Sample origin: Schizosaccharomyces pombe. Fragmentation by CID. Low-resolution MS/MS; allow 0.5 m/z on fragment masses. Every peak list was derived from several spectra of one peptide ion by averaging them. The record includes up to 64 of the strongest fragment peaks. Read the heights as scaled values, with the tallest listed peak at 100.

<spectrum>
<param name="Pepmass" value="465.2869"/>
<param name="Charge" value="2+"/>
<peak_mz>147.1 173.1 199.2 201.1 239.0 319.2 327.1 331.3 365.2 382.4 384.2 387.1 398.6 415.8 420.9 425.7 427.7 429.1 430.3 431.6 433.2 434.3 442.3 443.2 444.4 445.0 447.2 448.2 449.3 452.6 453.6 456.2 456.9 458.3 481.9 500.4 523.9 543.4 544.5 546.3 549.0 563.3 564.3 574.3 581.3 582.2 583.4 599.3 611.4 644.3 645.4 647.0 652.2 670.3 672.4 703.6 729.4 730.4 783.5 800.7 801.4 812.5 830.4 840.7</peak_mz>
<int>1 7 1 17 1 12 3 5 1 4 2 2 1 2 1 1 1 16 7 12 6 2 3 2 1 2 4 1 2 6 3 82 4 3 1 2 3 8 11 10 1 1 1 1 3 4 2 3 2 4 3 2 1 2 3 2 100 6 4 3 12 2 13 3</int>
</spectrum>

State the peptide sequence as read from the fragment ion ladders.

Precursor m/z 465.2869, charge 2+, neutral mass 928.559 Da.

y fragments, read from the C-terminus, starting with one water and one proton (19.018):
y? 331.3: +312.3 = a gap consistent with R + R
y? 543.4: +212.1 = tentatively D + P, or L/I + V, order unknown
y? 672.4: +129.0 = E
y? 729.4: +57.0 = G
y? 830.4: +101.0 = T
Difference between MH+ and the last y ion: 99.2 = V

b ions read from the N-terminal end; the starting point is a proton (1.007):
b2 201.1: +200.1 = tentatively A + E, or C + P, or L/I + S, or T + V, order unknown
b? 387.1: +186.0 = tentatively W, or A + D, or E + G, or S + V, order unknown
b? 500.4: +113.3 = L/I
b? 599.3: +98.9 = V
b? 783.5: +184.2 = tentatively A + L/I, or P + S, order unknown
(MH+ - H2O) less the final b ion: 128.1 = K/Q

These singly charged ions give only part of the sequence: VTGELV{184.2}(K/Q). Each L may be isoleucine.

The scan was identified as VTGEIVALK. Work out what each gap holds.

The gap of 184.2 is AL, calculated 184.121.
Calculated mass 928.559 Da; observed 928.559 Da.

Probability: 0.99
Identified fragments:
331.3: y3 +ALK
543.4: y5 +IV
672.4: y6 +E
729.4: y7 +G
830.4: y8 +T
415.8: y8^2
201.1: b2 +VT
387.1: b4 +GE
500.4: b5 +I
599.3: b6 +V
783.5: b8 +AL
581.3: b6-H2O
173.1: a2
456.2: prec-H2O^2
730.4: y7 M+1